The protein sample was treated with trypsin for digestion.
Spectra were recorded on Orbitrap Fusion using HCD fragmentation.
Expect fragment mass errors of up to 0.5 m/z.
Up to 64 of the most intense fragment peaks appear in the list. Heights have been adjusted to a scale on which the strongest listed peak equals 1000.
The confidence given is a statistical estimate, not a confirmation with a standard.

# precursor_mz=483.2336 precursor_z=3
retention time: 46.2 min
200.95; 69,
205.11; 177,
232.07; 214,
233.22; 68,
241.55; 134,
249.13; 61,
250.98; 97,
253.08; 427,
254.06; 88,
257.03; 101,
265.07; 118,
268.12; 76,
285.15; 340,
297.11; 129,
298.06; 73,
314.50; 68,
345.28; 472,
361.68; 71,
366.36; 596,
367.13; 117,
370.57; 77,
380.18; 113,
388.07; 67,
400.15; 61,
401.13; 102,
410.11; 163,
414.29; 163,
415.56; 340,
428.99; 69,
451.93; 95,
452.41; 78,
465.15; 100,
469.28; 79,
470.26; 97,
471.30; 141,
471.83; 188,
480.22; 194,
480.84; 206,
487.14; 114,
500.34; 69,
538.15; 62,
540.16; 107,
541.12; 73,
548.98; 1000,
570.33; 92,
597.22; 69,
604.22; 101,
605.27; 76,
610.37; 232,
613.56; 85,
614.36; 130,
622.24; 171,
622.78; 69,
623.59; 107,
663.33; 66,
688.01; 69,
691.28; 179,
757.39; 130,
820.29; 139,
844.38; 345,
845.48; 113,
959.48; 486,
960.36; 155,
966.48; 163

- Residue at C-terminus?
  R (arginine).

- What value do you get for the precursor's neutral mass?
  1446.679 Da; that is (m/z − 1.00728) times 3.

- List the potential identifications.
  GFFHDSFQHLGR (prob. 99%)

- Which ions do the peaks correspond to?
    232.07 y2
  345.28 y3
  610.37 y5
  757.39 y6
  253.08 y6³⁺
  844.38 y7
  959.48 y8
  480.22 y8²⁺
  548.98 y9²⁺
  366.36 y9³⁺
  622.24 y10²⁺
  415.56 y10³⁺
  205.11 b2
  604.22 b5
  691.28 b6
  966.48 b8
  471.30 b4-H2O or y8-H2O²⁺
  845.48 y7+i
  960.36 y8+i

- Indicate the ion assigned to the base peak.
  The peak at m/z 548.98 belongs to y9²⁺, i.e. the last 9 residues (HDSFQHLGR), charge 2+.

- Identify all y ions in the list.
  y2, y3, y5, y6, y7, y8, y9 and y10.